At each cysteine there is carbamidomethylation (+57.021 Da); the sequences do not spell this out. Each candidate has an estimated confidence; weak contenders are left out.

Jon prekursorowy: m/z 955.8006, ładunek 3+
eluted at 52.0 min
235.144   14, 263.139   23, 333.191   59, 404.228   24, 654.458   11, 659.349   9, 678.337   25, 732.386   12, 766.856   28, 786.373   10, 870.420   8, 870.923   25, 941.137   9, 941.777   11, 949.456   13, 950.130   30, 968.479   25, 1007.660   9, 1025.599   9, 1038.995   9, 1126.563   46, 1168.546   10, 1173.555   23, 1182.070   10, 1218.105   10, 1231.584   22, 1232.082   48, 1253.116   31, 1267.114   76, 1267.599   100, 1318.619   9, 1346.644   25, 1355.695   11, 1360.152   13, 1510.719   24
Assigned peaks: nothing assigned
Potential peptides: no confident match
Observed mass: 2864.380 Da

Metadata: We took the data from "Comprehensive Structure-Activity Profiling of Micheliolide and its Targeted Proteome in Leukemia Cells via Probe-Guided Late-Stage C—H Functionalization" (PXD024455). The sample originates from Homo sapiens. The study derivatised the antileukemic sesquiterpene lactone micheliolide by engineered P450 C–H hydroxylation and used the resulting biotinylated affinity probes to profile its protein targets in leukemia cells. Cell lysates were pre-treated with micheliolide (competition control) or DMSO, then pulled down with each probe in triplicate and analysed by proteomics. Sample details: strain: M9-ENL1; material: cell lysate; extract: neutravidin pull-down with biotinylated micheliolide probe. Digestion: trypsin. The peptide ions were fragmented by HCD; the mass spectrometer was Q Exactive Plus.